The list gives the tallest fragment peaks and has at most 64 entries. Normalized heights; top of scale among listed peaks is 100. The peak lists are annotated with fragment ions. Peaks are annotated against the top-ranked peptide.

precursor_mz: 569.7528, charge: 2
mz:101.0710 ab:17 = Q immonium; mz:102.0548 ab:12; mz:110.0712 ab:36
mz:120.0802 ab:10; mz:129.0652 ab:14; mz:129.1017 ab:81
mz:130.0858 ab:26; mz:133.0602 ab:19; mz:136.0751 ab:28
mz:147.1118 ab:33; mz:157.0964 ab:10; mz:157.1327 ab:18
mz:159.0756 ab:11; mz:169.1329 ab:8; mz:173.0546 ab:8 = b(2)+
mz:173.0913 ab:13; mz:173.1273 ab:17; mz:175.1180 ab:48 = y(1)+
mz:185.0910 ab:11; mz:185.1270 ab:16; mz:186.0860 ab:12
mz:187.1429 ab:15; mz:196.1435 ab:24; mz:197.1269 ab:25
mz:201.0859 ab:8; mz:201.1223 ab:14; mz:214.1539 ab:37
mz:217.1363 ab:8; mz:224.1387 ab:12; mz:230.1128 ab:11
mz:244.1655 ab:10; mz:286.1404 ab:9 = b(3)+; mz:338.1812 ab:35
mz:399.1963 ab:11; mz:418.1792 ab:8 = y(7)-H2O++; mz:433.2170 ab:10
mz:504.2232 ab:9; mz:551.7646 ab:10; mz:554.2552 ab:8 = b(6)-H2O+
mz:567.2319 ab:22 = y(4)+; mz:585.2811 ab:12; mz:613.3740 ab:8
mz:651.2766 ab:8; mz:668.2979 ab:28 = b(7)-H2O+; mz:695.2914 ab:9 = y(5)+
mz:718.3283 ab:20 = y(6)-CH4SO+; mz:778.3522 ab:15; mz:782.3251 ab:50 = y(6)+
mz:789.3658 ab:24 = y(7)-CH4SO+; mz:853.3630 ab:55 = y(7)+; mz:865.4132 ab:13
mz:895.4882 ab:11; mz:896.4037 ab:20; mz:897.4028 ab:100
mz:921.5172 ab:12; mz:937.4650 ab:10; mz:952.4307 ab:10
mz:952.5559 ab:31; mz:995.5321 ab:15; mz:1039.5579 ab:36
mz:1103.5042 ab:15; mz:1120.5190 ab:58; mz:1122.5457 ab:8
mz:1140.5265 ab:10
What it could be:
  GDIASQNM[+15.9949]MR 50%
  GDIASQNMM[+15.9949]R 45%
The site of the modification is ambiguous.
Measured neutral mass: 1137.491 Da

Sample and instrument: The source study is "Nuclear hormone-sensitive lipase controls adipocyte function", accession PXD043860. Taxon: Homo sapiens. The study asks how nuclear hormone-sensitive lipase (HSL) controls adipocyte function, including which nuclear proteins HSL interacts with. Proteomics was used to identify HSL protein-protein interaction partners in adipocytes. The peptides come from proteins digested with trypsin. The data come from Q Exactive. The peak lists were processed by MaxQuant, which moves fragments of known charge to their 1+ m/z.